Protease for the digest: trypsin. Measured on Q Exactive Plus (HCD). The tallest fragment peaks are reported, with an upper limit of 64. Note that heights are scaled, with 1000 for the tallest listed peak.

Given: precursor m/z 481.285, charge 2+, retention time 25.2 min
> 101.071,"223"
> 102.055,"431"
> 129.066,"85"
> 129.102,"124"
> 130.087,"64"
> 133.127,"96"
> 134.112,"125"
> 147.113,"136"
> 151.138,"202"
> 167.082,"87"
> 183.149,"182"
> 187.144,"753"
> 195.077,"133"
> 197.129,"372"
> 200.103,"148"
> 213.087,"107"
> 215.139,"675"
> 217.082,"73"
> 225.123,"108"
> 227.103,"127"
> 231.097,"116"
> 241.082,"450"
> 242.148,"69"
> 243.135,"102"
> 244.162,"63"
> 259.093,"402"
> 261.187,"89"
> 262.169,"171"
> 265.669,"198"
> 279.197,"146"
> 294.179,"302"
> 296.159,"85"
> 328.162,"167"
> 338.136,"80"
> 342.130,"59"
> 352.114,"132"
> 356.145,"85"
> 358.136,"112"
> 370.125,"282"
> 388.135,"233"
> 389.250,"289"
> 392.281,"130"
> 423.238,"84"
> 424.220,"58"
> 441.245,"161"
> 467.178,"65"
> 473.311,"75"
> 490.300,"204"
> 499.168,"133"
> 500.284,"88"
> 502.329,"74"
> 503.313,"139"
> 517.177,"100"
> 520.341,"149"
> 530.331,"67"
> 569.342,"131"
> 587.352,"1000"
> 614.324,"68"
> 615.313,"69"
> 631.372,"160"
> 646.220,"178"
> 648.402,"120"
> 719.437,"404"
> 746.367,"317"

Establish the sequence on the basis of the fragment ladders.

The neutral mass is 960.555 Da for the 2+ precursor at m/z 481.285.

y ions in order from the C-terminus, measured from water plus a proton (19.018):
y1 151.138: +132.120 = K(+4.03)
y2 279.197: +128.059 = Q
y3 392.281: +113.084 = L/I
y4 520.341: +128.060 = Q
y5 648.402: +128.061 = Q
y6 719.437: +71.035 = A
The gap from the last y ion to the whole peptide (MH+) is 242.13, which corresponds to a gap, perhaps E + L/I, or K + N

Reading, N- to C-terminus: <gap 242.13>AQQLQK(+4) (unresolved stretches are given as masses). Mass does not tell L from I, so L stands for either.

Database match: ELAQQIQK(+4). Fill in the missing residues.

242.13 = EL (calculated 242.127)
Peptide mass: 960.554 Da (calculated).

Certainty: 99%
Annotated peaks: 101.071 [imm. Q] | 102.055 [a1+] | 133.127 [y1-H2O+] | 134.112 [y1-NH3+] | 151.138 [y1+] | 215.139 [a2+] | 225.123 [b2-H2O+] | 243.135 [b2+] | 261.187 [y2-H2O+] | 262.169 [y2-NH3+] | 279.197 [y2+] | 296.159 [b3-H2O+] | 328.162 [int. AQQ] | 392.281 [y3+] | 424.220 [b4-H2O+] | 441.245 [int. LAQQ] | 502.329 [y4-H2O+] | 503.313 [y4-NH3+] | 520.341 [y4+] | 631.372 [y5-NH3+] | 648.402 [y5+] | 719.437 [y6+]